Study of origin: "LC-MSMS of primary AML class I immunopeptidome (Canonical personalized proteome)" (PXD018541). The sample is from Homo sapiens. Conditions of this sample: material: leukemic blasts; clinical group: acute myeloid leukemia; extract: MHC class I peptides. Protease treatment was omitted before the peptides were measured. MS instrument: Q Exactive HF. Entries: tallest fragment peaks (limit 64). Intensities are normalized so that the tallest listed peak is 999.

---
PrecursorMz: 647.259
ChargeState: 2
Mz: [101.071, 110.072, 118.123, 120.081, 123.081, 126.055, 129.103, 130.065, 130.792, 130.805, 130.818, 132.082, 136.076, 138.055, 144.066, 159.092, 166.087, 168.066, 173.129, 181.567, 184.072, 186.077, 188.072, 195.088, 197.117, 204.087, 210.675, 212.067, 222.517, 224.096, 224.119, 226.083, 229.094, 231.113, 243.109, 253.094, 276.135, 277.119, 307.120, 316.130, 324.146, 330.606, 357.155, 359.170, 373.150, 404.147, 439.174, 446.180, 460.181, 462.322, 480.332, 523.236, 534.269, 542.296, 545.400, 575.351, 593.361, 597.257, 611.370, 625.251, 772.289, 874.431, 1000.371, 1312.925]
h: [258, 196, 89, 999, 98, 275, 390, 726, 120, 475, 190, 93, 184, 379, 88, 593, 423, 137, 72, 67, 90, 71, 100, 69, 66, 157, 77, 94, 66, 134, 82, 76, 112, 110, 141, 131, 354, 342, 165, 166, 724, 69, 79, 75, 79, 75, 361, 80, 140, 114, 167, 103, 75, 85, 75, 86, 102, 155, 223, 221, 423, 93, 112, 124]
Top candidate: WHDWM[Oxidation]NNQF (prob. 0.99)
Calculated monoisotopic mass: 1292.5033 Da
Matched intensity: 43%
Protein: Deoxycytidine kinase (DCK, P27707)
Residues: 158-166
Fragment matches:
Q immonium: 101.071
H immonium: 110.072
F immonium: 120.081
W immonium: 159.092
y1: 166.087
y2-18: 276.135
y2-17: 277.119
b2: 324.146
internal NNQ: 357.155
b3: 439.174
a4: 597.257
b4: 625.251
b5: 772.289
b7: 1000.371